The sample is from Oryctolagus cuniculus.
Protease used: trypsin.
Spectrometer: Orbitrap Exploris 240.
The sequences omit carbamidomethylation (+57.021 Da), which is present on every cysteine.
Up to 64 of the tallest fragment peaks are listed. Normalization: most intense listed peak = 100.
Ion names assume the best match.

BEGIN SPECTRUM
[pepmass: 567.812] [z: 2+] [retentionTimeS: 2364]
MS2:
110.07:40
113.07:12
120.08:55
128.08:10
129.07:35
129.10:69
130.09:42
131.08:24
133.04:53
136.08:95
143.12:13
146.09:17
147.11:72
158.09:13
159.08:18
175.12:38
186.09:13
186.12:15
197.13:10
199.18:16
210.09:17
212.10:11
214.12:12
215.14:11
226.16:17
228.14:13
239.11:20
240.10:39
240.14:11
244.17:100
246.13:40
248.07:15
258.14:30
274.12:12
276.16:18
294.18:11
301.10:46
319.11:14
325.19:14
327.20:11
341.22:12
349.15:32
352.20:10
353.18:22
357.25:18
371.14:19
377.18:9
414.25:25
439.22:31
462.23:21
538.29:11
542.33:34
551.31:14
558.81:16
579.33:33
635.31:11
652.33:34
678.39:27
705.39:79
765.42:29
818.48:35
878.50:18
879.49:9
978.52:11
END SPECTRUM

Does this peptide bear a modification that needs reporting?
No modification to report.

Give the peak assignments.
{"129.10": "y1-H2O+", "130.09": "y1-NH3+", "136.08": "immonium Y", "147.11": "y1+", "239.11": "b2-H2O+", "240.10": "b2-NH3+", "258.14": "y2-H2O+", "276.16": "y2+", "327.20": "internal INV", "352.20": "b3-H2O+", "353.18": "b3-NH3+", "377.18": "internal NVY", "439.22": "y3+", "538.29": "y4+", "558.81": "parent-H2O++", "579.33": "b5-H2O+", "635.31": "y5-NH3+", "652.33": "y5+", "678.39": "b6-H2O+", "765.42": "y6+", "878.50": "y7+"}

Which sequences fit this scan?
{"QQLINVYEK": "99%"}
Another precursor seems to contribute: ASCLYGQLPK, charge 2, m/z 568.79; its peaks: b2+ 159.08, y2+ 244.17, b3+ 319.11, y3+ 357.25, y5+ 542.33, y6+ 705.39, y7+ 818.48